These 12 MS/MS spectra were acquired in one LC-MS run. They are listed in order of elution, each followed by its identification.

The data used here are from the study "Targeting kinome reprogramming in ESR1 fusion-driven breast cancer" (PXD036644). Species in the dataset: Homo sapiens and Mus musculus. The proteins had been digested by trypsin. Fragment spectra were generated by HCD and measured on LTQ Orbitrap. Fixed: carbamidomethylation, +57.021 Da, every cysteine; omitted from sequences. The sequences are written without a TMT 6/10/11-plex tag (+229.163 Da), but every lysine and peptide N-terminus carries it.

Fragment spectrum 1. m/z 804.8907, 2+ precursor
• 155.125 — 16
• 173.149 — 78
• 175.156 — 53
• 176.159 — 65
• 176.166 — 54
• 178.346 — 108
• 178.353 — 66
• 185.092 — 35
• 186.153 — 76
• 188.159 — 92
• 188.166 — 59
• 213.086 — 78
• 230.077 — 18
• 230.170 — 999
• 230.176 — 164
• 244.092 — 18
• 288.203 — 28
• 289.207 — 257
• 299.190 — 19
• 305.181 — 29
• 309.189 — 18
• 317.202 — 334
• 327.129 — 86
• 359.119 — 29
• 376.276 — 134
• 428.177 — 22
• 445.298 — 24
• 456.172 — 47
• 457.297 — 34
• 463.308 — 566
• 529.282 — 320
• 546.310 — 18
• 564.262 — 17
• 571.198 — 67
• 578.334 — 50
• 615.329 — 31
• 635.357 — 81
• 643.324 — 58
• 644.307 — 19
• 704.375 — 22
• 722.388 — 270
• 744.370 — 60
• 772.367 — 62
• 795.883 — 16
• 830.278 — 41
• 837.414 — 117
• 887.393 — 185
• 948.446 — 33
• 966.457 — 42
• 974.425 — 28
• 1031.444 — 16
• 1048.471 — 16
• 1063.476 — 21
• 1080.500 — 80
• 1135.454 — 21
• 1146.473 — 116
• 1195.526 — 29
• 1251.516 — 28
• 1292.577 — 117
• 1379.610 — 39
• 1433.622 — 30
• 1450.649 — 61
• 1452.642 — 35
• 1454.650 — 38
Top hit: SPDNEDSGDSK (secure, 99%)
Modified residues: only the fixed ones
Molecular formula: C59[13C]8H107N15[15N]2O28
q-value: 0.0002
Measured neutral mass: 1607.767 Da
Order not fixed by the main ion series: none
Peaks accounted for: intact tag = 230.170 | y2 = 463.308 | b1 = 317.202 | b3 = 529.282 | y5 = 722.388 | a1 = 289.207 | b6 = 887.393 | y1 = 376.276 | y6 = 837.414 | y10 = 1292.577 | b9 = 1146.473 | int PDN = 327.129 | y4 = 635.357 | y8 = 1080.500 | int PD = 213.086 | int PDNED = 571.198 | b5 = 772.367 | a5 = 744.370 | b4 = 643.324 | y3 = 578.334 | int PDNE = 456.172 | y7 = 966.457 | int PD-CO = 185.092 | y7-H2O = 948.446 | a4 = 615.329 | y9 = 1195.526 | int DNE = 359.119 | b7 = 974.425 | y2-H2O = 445.298 | y5-H2O = 704.375 | y8-NH3 = 1063.476 | int NE = 244.092 | int DN = 230.077 | b8 = 1031.444 | parent-H2O²⁺ = 795.883

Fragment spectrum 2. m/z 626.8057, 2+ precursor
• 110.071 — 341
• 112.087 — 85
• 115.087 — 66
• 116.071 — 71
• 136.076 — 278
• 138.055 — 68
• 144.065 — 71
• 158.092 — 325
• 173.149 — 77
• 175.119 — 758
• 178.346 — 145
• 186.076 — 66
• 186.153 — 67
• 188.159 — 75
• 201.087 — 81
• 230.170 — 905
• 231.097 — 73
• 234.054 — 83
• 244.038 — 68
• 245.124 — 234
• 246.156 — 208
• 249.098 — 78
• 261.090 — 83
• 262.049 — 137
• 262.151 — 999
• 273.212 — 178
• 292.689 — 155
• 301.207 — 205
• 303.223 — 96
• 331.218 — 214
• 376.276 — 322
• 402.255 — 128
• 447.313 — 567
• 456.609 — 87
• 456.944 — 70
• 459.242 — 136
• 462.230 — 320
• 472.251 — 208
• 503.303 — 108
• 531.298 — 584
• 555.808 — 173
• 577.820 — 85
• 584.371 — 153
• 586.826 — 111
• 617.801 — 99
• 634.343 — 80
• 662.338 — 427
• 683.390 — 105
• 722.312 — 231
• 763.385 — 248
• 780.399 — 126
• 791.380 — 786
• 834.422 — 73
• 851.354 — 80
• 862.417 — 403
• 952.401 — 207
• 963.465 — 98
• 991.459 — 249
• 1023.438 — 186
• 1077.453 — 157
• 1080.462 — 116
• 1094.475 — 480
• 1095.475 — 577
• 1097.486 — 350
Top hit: ATEMEAESR (secure, 99%)
Modified residues: only the fixed ones
Molecular formula: C47[13C]4H86N13[15N]O20S
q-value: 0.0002
Measured neutral mass: 1251.597 Da
Order not fixed by the main ion series: none
Peaks accounted for: y2 = 262.151 | intact tag = 230.170 | b5 = 791.380 | y1 = 175.119 | b3 = 531.298 | b4 = 662.338 | b6 = 862.417 | y1-NH3 = 158.092 | y4 = 462.230 | b7 = 991.459 | a5 = 763.385 | y2-NH3 = 245.124 | y6 = 722.312 | y8 = 952.401 | b1 = 301.207 | a1 = 273.212 | b2 = 402.255 | a3 = 503.303 | parent-H2O²⁺ = 617.801 | a7 = 963.465 | R-NH3 immonium = 112.087 | int EM = 261.090 | int EA = 201.087 | y7 = 851.354 | a4 = 634.343 | a6 = 834.422 | int TE = 231.097

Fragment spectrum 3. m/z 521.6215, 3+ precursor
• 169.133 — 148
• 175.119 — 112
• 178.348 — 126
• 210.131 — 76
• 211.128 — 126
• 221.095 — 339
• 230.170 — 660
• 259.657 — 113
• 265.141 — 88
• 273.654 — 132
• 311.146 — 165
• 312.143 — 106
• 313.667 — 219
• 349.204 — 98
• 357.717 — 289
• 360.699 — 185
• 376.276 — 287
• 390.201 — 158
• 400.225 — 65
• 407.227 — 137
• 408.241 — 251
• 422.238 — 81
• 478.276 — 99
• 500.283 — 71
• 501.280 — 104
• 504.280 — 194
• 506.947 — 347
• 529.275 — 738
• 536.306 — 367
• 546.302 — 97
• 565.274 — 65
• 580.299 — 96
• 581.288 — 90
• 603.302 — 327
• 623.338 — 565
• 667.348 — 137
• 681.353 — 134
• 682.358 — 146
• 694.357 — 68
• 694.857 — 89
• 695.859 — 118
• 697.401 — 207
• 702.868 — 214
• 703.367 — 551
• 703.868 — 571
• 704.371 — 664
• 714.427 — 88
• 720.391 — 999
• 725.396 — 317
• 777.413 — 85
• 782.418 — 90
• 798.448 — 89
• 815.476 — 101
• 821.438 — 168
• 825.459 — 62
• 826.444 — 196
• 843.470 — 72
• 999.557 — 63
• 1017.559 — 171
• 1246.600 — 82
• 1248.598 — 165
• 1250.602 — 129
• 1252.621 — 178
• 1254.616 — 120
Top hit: CRPVTPSCK (secure, 99%)
Modified residues: only the fixed ones
Molecular formula: C60[13C]8H117N17[15N]2O18S2
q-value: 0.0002
Measured neutral mass: 1561.843 Da
Order not fixed by the main ion series: P3-V4
Peaks accounted for: y4 = 720.391 | b2-NH3 = 529.275 | intact tag = 230.170 | y3 = 623.338 | y4-NH3 = 703.367 | y2 = 536.306 | b4-NH3 = 725.396 | y1 = 376.276 | b3-NH3²⁺ = 313.667 | b5-NH3 = 826.444 | y4²⁺ = 360.699 | y7 = 1017.559 | y5 = 821.438 | b1 = 390.201 | b2²⁺ = 273.654 | a5 = 815.476 | b2 = 546.302 | b2-NH3²⁺ = 265.141 | b5²⁺ = 422.238 | b5 = 843.470 | y7-H2O²⁺ = 500.283 | y7-H2O = 999.557 | b5-H2O = 825.459

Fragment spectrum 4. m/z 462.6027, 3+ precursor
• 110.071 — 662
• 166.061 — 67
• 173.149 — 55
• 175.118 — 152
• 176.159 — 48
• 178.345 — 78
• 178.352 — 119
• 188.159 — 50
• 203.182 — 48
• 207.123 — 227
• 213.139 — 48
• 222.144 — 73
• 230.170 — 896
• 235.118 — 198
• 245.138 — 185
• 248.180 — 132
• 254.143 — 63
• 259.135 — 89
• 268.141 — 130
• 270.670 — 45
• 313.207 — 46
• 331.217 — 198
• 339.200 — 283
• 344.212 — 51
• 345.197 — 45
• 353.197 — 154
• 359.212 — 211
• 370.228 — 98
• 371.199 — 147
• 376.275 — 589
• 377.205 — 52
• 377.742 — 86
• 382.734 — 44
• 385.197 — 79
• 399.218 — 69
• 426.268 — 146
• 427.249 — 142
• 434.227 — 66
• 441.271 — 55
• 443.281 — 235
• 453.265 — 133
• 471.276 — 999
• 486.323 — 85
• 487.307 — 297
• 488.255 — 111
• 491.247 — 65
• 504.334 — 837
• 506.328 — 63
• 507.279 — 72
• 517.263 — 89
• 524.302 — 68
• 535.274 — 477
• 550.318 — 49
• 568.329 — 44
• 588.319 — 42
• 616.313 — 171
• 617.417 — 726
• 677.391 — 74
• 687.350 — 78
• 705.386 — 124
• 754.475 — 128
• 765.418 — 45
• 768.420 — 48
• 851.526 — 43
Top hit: M[Oxidation]GTPHLQK (secure, 99%)
Modified residues: oxidation on M1
Molecular formula: C55[13C]8H106N14[15N]2O16S
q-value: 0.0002
Measured neutral mass: 1384.786 Da
Order not fixed by the main ion series: none
Peaks accounted for: b3-CH4SO = 471.276 | intact tag = 230.170 | y2 = 504.334 | y3 = 617.417 | H immonium = 110.071 | y1 = 376.275 | b3 = 535.274 | y2-NH3 = 487.307 | y5²⁺ = 426.268 | y4 = 754.475 | b5-CH4SO = 705.386 | b2-CH4SO = 370.228 | b3-H2O = 517.263 | y4²⁺ = 377.742 | y2-H2O = 486.323 | b5²⁺ = 385.197 | a3 = 507.279 | b2 = 434.227 | parent-CH4SO³⁺ = 441.271 | b1 = 377.205 | b4-CH4SO = 568.329 | y5 = 851.526

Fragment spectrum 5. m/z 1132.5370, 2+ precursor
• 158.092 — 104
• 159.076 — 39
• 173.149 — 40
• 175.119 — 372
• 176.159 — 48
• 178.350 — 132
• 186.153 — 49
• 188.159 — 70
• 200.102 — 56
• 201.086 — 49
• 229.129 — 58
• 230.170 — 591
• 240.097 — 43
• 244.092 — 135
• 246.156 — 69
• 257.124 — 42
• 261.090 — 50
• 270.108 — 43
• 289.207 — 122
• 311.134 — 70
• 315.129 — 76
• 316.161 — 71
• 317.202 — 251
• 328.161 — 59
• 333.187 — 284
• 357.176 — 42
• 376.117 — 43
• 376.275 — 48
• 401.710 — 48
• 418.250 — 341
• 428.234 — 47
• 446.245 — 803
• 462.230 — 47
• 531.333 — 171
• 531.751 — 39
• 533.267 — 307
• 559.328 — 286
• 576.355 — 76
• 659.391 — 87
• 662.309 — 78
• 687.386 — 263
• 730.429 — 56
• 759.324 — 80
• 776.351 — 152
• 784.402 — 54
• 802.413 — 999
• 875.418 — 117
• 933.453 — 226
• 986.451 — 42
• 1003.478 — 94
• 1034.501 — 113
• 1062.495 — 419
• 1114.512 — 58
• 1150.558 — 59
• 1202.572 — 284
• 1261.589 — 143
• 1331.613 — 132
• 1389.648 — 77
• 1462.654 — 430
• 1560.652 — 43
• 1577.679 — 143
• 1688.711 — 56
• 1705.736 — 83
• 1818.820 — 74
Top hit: SELQDMEAQQVNEAESAR (secure, 99%)
Modified residues: only the fixed ones
Molecular formula: C88[13C]4H151N26[15N]O37S
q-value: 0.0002
Measured neutral mass: 2263.059 Da
Order not fixed by the main ion series: A8-Q9
Peaks accounted for: b5 = 802.413 | b2 = 446.245 | intact tag = 230.170 | y13 = 1462.654 | b7 = 1062.495 | y1 = 175.119 | a2 = 418.250 | y5 = 533.267 | b3 = 559.328 | y11 = 1202.572 | y3 = 333.187 | b4 = 687.386 | b1 = 317.202 | b6 = 933.453 | a3 = 531.333 | y7 = 776.351 | b9 = 1261.589 | y14 = 1577.679 | int QD = 244.092 | y12 = 1331.613 | a1 = 289.207 | y8 = 875.418 | a7 = 1034.501 | y1-NH3 = 158.092 | y9 = 1003.478 | a4 = 659.391 | y15 = 1705.736 | y7-NH3 = 759.324 | y6 = 662.309 | b10 = 1389.648 | int NEA = 315.129 | y16 = 1818.820 | y3-NH3 = 316.161 | y2 = 246.156 | int AQQ = 328.161 | y10-NH3 = 1114.512 | y2-NH3 = 229.129 | int AQ = 200.102 | y15-NH3 = 1688.711 | b5-H2O = 784.402 | int ME = 261.090 | int EA = 201.086 | y4 = 462.230 | b2-H2O = 428.234 | y14-NH3 = 1560.652 | int DME = 376.117 | int LQD = 357.176 | y9-NH3 = 986.451 | int QQ = 257.124 | int SA = 159.076

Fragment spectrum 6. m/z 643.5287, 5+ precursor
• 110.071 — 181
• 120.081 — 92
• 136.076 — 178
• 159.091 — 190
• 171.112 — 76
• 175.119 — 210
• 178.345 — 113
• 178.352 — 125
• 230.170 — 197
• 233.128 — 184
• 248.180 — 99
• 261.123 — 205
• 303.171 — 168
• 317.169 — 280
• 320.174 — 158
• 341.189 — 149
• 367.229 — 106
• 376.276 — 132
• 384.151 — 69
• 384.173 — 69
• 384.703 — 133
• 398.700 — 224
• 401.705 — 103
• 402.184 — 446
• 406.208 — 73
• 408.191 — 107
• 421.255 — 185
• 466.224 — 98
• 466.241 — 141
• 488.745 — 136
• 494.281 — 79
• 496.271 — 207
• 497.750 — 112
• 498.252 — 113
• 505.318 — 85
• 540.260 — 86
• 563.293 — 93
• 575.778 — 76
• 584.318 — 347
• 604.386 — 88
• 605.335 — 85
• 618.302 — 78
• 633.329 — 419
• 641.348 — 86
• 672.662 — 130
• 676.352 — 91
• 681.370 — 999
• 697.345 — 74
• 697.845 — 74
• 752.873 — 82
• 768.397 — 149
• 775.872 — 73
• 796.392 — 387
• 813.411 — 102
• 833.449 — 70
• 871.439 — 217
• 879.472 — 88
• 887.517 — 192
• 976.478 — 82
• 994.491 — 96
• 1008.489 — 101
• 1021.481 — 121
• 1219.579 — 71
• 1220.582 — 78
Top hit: HEHYPTPSGWQPPRDPPPNLPYFVR (probable, 90%)
Modified residues: only the fixed ones
Molecular formula: C148[13C]4H214N39[15N]O38
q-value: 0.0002
Measured neutral mass: 3212.607 Da
Order not fixed by the main ion series: P5-T6, P7-G9, W10-L20, F23-V24
Peaks accounted for: y5 = 681.370 | b3 = 633.329 | b4 = 796.392 | y4 = 584.318 | b3²⁺ = 317.169 | b4²⁺ = 398.700 | y1 = 175.119 | b2 = 496.271 | int YP = 261.123 | intact tag = 230.170 | W immonium = 159.091 | y3 = 421.255 | int YP-CO = 233.128 | H immonium = 110.071 | Y immonium = 136.076 | a4 = 768.397 | y5²⁺ = 341.189 | int PPRD = 466.241 | b6-H2O²⁺ = 488.745 | b6²⁺ M+1 = 498.252 | b6²⁺ = 497.750 | int PYF = 408.191 | b1 = 367.229 | b6 = 994.491 | int PPRDP = 563.293 | F immonium = 120.081 | a3 = 605.335 | b6-H2O = 976.478 | b9²⁺ = 618.302 | int PPPN = 406.208

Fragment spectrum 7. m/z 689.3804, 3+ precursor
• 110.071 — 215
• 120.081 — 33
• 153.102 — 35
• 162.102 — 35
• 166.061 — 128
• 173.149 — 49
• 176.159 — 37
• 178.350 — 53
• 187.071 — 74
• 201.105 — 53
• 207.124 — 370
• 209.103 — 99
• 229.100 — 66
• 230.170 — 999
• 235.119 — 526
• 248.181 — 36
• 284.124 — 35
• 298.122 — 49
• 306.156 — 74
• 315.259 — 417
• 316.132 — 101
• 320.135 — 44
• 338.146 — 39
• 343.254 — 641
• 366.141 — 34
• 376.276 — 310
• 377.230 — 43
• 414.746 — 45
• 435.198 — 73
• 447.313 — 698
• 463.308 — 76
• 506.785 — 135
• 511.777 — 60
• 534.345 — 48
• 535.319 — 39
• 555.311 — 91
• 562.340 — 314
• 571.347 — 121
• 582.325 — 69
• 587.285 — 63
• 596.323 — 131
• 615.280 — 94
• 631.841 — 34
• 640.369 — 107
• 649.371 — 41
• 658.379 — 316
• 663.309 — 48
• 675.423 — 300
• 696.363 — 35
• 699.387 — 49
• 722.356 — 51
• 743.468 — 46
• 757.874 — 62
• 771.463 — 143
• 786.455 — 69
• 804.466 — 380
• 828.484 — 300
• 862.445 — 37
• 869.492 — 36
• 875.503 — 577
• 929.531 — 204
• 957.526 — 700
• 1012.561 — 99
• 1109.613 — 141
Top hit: IPMSLGEPHAELDAK (secure, 99%)
Modified residues: only the fixed ones
Molecular formula: C86[13C]8H154N20[15N]2O27S
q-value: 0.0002
Measured neutral mass: 2065.119 Da
Order not fixed by the main ion series: P2-M3
Peaks accounted for: intact tag = 230.170 | b7 = 957.526 | y2 = 447.313 | b1 = 343.254 | y6 = 875.503 | int PH = 235.119 | a1 = 315.259 | y5 = 804.466 | int PH-CO = 207.124 | b4 = 658.379 | y3 = 562.340 | y1 = 376.276 | b6 = 828.484 | y4 = 675.423 | H immonium = 110.071 | a7 = 929.531 | b5 = 771.463 | y8 = 1109.613 | y7²⁺ = 506.785 | b9²⁺ = 596.323 | b3 = 571.347 | b4-H2O = 640.369 | int PMS = 316.132 | int HA = 209.103 | y7 = 1012.561 | int PMSLGE = 615.280 | y8²⁺ = 555.311 | int GE = 187.071 | int PHA = 306.156 | int EPHA = 435.198 | y5-H2O = 786.455 | int PM = 229.100 | int PM-CO = 201.105 | int PMS-H2O = 298.122 | int PHAELD = 663.309 | a5 = 743.468 | int HAE-H2O = 320.135 | int HAE = 338.146 | y14²⁺ = 862.445 | int GEP = 284.124 | b11²⁺ = 696.363 | b10²⁺ = 631.841

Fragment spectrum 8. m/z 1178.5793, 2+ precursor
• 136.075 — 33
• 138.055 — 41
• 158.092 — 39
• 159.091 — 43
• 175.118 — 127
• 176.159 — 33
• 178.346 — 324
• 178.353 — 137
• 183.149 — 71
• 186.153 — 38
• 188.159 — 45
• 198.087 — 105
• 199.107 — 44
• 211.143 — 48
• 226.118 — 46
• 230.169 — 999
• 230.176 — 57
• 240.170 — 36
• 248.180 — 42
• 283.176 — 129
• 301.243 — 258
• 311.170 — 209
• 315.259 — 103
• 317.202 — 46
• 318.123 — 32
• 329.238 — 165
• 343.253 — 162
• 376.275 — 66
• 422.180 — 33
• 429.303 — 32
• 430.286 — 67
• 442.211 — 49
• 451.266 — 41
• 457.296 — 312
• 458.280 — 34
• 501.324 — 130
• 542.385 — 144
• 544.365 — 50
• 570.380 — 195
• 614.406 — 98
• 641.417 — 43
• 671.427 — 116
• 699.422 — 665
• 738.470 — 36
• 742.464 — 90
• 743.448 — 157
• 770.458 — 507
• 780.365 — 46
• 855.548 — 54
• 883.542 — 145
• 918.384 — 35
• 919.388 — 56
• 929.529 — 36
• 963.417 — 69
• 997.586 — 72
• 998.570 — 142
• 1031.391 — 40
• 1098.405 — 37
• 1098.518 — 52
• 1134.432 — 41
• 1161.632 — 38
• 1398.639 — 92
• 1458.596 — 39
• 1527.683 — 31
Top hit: VPTSNTEGGWSCSLAEYIR (probable, 90%)
Modified residues: only the fixed ones
Molecular formula: C99[13C]4H159N26[15N]O34S
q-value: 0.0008
Measured neutral mass: 2355.144 Da
Order not fixed by the main ion series: P2-T6, G8-W10, S11-E16, Y17-I18
Peaks accounted for: intact tag = 230.169 | a1 = 301.243 | b1 = 329.238 | y1 = 175.118 | y12 = 1398.639 | y9 = 1098.518 | W immonium = 159.091 | y3 = 451.266 | y1-NH3 = 158.092 | Y immonium = 136.075 | y13 = 1527.683

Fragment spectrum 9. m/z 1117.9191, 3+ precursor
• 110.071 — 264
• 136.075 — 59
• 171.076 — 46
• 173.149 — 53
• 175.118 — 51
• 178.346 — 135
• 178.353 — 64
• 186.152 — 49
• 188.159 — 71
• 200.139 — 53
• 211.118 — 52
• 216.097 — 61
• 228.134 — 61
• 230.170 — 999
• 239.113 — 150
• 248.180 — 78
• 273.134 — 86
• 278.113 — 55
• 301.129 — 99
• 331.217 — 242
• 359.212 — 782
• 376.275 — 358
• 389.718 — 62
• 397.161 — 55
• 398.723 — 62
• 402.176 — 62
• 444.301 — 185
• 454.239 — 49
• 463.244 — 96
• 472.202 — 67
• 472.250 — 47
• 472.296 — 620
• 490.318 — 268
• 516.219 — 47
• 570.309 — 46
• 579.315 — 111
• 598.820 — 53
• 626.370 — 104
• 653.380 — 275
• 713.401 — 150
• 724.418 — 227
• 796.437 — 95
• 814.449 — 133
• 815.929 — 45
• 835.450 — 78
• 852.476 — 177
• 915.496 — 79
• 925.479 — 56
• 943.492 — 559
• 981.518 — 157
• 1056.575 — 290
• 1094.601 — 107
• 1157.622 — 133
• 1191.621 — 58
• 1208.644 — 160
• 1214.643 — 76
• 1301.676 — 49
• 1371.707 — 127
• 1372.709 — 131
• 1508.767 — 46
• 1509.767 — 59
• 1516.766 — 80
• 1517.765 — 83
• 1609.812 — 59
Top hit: ELPGSTELTGSTNLITHYNLEQAYNK (secure, 99%)
Modified residues: only the fixed ones
Molecular formula: C142[13C]8H237N35[15N]2O49
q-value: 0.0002
Measured neutral mass: 3350.735 Da
Order not fixed by the main ion series: P3-G4, T12-N13
Peaks accounted for: intact tag = 230.170 | b1 = 359.212 | b2 = 472.296 | b7 = 943.492 | y1 = 376.275 | b8 = 1056.575 | y3 = 653.380 | y2 = 490.318 | H immonium = 110.071 | a1 = 331.217 | y4 = 724.418 | a2 = 444.301 | y5 = 852.476 | y8 = 1208.644 | y6 = 981.518 | b5 = 713.401 | int TH = 239.113 | b6 = 814.449 | b9 = 1157.622 | y9 M+1 = 1372.709 | y9 = 1371.707 | y7 = 1094.601 | b4 = 626.370 | int HY = 301.129 | b6-H2O = 796.437 | int HY-CO = 273.134 | b13 M+1 = 1517.765 | b13 = 1516.766 | a7 = 915.496 | y5-NH3 = 835.450 | b10 = 1214.643 | int PGSTE = 472.202 | int THY = 402.176 | int TN = 216.097 | int NL = 228.134 | y11 = 1609.812 | y10 M+1 = 1509.767 | Y immonium = 136.075 | y8-NH3 = 1191.621 | b7-H2O = 925.479 | int YN = 278.113 | int NL-CO = 200.139 | int TH-CO = 211.118 | b11 = 1301.676 | int THYN = 516.219 | y10 = 1508.767

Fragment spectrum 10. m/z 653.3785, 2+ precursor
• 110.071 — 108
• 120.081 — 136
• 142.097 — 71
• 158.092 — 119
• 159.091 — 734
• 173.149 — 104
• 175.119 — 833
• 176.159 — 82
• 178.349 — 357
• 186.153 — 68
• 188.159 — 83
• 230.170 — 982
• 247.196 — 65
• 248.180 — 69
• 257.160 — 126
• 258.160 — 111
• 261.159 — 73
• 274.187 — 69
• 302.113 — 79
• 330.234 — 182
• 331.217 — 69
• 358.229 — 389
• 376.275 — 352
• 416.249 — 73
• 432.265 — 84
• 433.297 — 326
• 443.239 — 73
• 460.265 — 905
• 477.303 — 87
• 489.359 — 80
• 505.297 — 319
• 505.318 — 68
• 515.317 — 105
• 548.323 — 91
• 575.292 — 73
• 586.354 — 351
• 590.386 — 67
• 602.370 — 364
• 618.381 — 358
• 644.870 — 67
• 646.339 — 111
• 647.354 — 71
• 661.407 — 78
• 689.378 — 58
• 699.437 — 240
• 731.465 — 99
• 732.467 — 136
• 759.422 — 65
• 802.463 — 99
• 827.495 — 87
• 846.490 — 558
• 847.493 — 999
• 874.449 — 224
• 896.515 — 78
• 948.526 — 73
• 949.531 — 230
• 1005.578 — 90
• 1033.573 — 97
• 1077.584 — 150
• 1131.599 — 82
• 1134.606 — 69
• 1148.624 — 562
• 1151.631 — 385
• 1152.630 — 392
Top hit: QFLIDWVR (secure, 99%)
Modified residues: only the fixed ones
Molecular formula: C60[13C]4H97N14[15N]O14
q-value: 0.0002
Measured neutral mass: 1304.742 Da
Order not fixed by the main ion series: none
Peaks accounted for: intact tag = 230.170 | y3 = 460.265 | y1 = 175.119 | W immonium = 159.091 | b5 = 846.490 | b1 = 358.229 | b3 = 618.381 | b2 = 505.297 | a1 = 330.234 | F immonium = 120.081 | y2-NH3 = 257.160 | y1-NH3 = 158.092 | b4 = 731.465 | a2 = 477.303 | y7 = 948.526 | y3-NH3 = 443.239 | y4 = 575.292 | y2 = 274.187 | parent-NH3²⁺ = 644.870 | a3 = 590.386
Further peaks fit a co-eluting peptide: WVAIQSVSAWPEK [z=3] - y1 = 376.275 | y2 = 505.318 | b2 = 515.317 | b3 = 586.354 | y3 = 602.370 | b4 = 699.437 | b5 = 827.495

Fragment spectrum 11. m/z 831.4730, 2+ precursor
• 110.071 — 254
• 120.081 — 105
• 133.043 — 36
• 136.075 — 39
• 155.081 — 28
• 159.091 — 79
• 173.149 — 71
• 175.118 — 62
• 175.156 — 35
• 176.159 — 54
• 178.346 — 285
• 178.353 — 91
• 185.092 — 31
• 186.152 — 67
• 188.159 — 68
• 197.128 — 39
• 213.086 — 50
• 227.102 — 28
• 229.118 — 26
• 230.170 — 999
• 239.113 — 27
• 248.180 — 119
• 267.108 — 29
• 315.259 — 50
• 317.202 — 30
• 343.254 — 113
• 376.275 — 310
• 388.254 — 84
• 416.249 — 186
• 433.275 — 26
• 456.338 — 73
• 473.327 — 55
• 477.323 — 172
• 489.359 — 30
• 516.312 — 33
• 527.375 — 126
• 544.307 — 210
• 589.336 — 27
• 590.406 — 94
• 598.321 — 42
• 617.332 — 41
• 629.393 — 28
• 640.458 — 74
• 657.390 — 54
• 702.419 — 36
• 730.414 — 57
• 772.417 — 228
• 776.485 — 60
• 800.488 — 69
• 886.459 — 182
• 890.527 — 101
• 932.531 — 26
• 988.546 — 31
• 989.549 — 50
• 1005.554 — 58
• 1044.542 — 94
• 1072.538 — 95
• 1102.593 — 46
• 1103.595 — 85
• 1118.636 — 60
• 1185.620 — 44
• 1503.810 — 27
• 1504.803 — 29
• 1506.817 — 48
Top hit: WQLDNWLTK (secure, 99%)
Modified residues: only the fixed ones
Molecular formula: C73[13C]8H122N16[15N]2O19
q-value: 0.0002
Measured neutral mass: 1660.931 Da
Order not fixed by the main ion series: none
Peaks accounted for: intact tag = 230.170 | y1 = 376.275 | b4 = 772.417 | b2 = 544.307 | b1 = 416.249 | b5 = 886.459 | y2 = 477.323 | y5 = 890.527 | b6 = 1072.538 | a6 = 1044.542 | y3 = 590.406 | a1 = 388.254 | W immonium = 159.091 | y4 = 776.485 | y7 = 1118.636 | y6 = 1005.554 | b3 = 657.390 | b7 = 1185.620 | a2 = 516.312 | a3 = 629.393

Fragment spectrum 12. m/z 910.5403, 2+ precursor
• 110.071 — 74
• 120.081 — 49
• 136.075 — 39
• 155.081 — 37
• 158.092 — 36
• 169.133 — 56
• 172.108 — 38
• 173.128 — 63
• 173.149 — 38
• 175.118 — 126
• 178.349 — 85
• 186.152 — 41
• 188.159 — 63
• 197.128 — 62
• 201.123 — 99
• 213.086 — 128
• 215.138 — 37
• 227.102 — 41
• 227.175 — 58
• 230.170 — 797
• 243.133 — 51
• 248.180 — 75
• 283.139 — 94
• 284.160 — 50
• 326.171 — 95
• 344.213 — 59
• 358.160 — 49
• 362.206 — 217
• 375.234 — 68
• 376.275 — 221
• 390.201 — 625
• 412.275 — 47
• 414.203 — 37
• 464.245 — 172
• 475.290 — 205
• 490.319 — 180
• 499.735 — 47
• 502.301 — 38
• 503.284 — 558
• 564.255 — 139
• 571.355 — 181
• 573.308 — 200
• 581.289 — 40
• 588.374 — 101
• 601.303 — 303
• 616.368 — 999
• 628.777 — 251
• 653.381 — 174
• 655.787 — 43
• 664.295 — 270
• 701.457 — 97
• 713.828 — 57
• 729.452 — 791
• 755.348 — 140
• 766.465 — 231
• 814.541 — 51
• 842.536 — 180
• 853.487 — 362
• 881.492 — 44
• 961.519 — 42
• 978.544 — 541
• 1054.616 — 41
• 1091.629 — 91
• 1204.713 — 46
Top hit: CILLIPDIYNK (secure, 99%)
Modified residues: only the fixed ones
Molecular formula: C79[13C]8H144N16[15N]2O21S
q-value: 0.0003
Measured neutral mass: 1819.066 Da
Order not fixed by the main ion series: none
Peaks accounted for: b3 = 616.368 | intact tag = 230.170 | b4 = 729.452 | b1 = 390.201 | b2 = 503.284 | y6 = 978.544 | y4 = 766.465 | y1 = 376.275 | a1 = 362.206 | a2 = 475.290 | y2 = 490.319 | b5 = 842.536 | y3 = 653.381 | int PD = 213.086 | a3 = 588.374 | a4 = 701.457 | int IPD = 326.171 | y7 = 1091.629 | int IL = 227.175 | a5 = 814.541 | y8 = 1204.713 | y5 = 881.492 | y6-NH3 = 961.519 | b7 = 1054.616 | Y immonium = 136.075